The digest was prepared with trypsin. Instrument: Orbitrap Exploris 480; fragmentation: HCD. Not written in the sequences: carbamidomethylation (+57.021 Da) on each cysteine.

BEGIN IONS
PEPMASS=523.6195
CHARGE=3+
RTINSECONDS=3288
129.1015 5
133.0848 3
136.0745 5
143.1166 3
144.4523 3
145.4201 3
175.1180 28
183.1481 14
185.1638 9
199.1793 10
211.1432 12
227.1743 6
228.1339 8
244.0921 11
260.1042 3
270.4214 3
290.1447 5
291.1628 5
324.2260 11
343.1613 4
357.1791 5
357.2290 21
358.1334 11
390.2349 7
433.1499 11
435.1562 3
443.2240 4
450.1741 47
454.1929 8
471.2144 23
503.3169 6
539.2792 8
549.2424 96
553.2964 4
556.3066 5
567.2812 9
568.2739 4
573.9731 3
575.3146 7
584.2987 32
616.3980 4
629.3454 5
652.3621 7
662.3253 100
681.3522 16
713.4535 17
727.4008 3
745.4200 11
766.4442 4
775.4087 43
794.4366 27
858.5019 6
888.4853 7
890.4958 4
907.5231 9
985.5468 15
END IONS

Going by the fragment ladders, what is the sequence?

From precursor m/z 523.6195 and charge 3+, the neutral mass comes to 1567.837 Da.

The y ions, taken from the C-terminus, build up from water plus a proton (19.018):
y1 175.1180: +156.1002 = R
y2 290.1447: +115.0267 = D
y3 450.1741: +160.0294 = C(+57.02)
y4 549.2424: +99.0683 = V
y5 662.3253: +113.0829 = L/I
y6 775.4087: +113.0834 = L/I
y7 888.4853: +113.0766 = L/I
y8 985.5468: +97.0615 = P
How far from the last y ion to MH+? 583.30 = unidentified residues

Starting from a proton (1.007), the b series reads from the N-terminus:
b2 228.1339: +227.1266 = a gap that fits A + R, or L/I + N, or Q + V (order open)
b3 343.1613: +115.0274 = D
b4 471.2144: +128.0531 = Q
b5 584.2987: +113.0843 = L/I
b6 681.3522: +97.0535 = P
b7 794.4366: +113.0844 = L/I
b8 907.5231: +113.0865 = L/I

These singly charged ions give only part of the sequence: <227.1266>DQLPLLLVCDR. L = Leu or Ile.

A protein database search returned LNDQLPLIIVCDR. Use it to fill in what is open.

The gap of 227.1266 is LN, calculated 227.127.
Peptide mass: 1567.839 Da (calculated).

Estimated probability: 99%
Fragment matches: 175.1180: y1 +R, 290.1447: y2 +D, 450.1741: y3 +C, 549.2424: y4 +V, 662.3253: y5 +I, 775.4087: y6 +I, 888.4853: y7 +L, 985.5468: y8 +P, 228.1339: b2 +LN, 343.1613: b3 +D, 471.2144: b4 +Q, 584.2987: b5 +L, 681.3522: b6 +P, 794.4366: b7 +L, 907.5231: b8 +I, 433.1499: y3-NH3, 454.1929: b4-NH3, 890.4958: b8-NH3, 443.2240: a4, 556.3066: a5, 766.4442: a7, 183.1481: internal LP-CO, 199.1793: internal LI-CO, 211.1432: internal LP, 227.1743: internal LI, 244.0921: internal DQ, 260.1042: internal VC, 324.2260: internal LPL, 358.1334: internal NDQ